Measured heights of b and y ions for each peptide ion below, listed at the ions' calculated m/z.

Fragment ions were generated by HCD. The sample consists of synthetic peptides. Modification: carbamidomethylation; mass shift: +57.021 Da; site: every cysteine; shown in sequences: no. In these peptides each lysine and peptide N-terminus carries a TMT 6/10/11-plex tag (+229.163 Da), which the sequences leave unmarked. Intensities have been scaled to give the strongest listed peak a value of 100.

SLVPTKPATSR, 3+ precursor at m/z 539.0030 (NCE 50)
175.119 → 47 y1
262.151 → 10 y2
317.202 → 98 b1
363.199 → 6 y3
430.286 → 100 b2
434.236 → 5 y4
495.301 → 2 y7^2+
529.355 → 67 b3
531.289 → 34 y5
542.860 → 6 b6^2+
543.827 → 10 y8^2+
593.361 → 1 y9^2+
626.407 → 2 b4
727.455 → 4 b5
888.546 → 3 y6
989.594 → 3 y7
1086.647 → 19 y8
1185.715 → 1 y9

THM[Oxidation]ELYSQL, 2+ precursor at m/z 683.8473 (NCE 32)
132.102 → 2 y1
260.160 → 9 y2
331.218 → 2 b1
347.193 → 7 y3
372.681 → 100 b4^2+
429.223 → 99 b5^2+
468.277 → 11 b2
510.256 → 3 y4
510.755 → 21 b6^2+
554.271 → 14 b7^2+
615.312 → 5 b3
618.300 → 5 b8^2+
744.355 → 16 b4
857.439 → 29 b5
1020.502 → 19 b6
1107.534 → 6 b7

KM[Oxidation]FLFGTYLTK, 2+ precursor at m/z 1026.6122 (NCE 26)
376.276 → 3 y1
477.323 → 2 y2
587.428 → 2 b1
911.540 → 1 y6
994.616 → 100 b4

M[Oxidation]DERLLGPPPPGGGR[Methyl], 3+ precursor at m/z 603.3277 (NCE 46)
189.135 → 78 y1
229.130 → 20 y5^2+
246.156 → 4 y2
277.656 → 45 y6^2+
303.178 → 7 y3
326.182 → 30 y7^2+
360.199 → 16 y4
374.709 → 25 y8^2+
389.192 → 8 b4^2+
457.252 → 76 y5
492.233 → 9 b2
530.787 → 31 b7^2+
554.305 → 91 y6
651.357 → 100 y7
658.875 → 63 y13^2+
716.389 → 18 y14^2+
748.410 → 42 y8
805.432 → 59 y9
810.424 → 12 b14^2+
918.516 → 18 y10
1031.600 → 15 y11

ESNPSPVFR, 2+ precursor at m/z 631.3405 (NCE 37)
175.119 → 56 y1
322.187 → 9 y2
359.213 → 31 b1
421.256 → 2 y3
446.245 → 23 b2
518.309 → 18 y4
560.288 → 100 b3
605.341 → 4 y5
657.341 → 9 b4
702.393 → 46 y6
744.373 → 65 b5
816.436 → 13 y7
841.425 → 3 b6
903.468 → 46 y8
940.494 → 24 b7
1087.562 → 17 b8

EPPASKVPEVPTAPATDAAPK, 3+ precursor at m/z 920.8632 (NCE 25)
359.213 → 31 b1
376.276 → 1 y1
473.328 → 35 y2
500.287 → 7 y8^2+
534.826 → 4 b6^2+
535.806 → 3 y9^2+
544.366 → 6 y3
584.361 → 41 b7^2+
615.403 → 20 y4
634.856 → 18 y11^2+
684.390 → 3 y12^2+
697.408 → 28 b9^2+
730.430 → 4 y5
746.942 → 100 b10^2+
795.469 → 4 b11^2+
797.438 → 7 y14^2+
831.477 → 4 y6
845.993 → 10 b12^2+
881.511 → 62 b13^2+
902.514 → 2 y7
965.556 → 7 b15^2+
999.567 → 37 y8
1016.080 → 3 b16^2+
1069.117 → 2 y17^2+
1070.604 → 4 y9
1073.593 → 26 b17^2+
1109.112 → 9 b18^2+
1144.631 → 35 b19^2+
1153.162 → 2 y19^2+
1167.714 → 7 b7
1171.652 → 2 y10
1201.688 → 49 y20^2+
1268.705 → 45 y11
1367.773 → 6 y12
1492.878 → 9 b10
1593.869 → 11 y14
1762.015 → 2 b13

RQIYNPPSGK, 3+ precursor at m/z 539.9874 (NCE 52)
193.639 → 34 b1^2+
257.669 → 47 b2^2+
309.195 → 12 y4^2+
314.211 → 11 b3^2+
376.276 → 31 y1
386.271 → 71 b1
395.742 → 11 b4^2+
433.297 → 49 y2
452.764 → 15 b5^2+
514.330 → 16 b2
520.329 → 100 y3
617.382 → 69 y4
627.414 → 15 b3
714.435 → 15 y5
790.477 → 8 b4
904.520 → 11 b5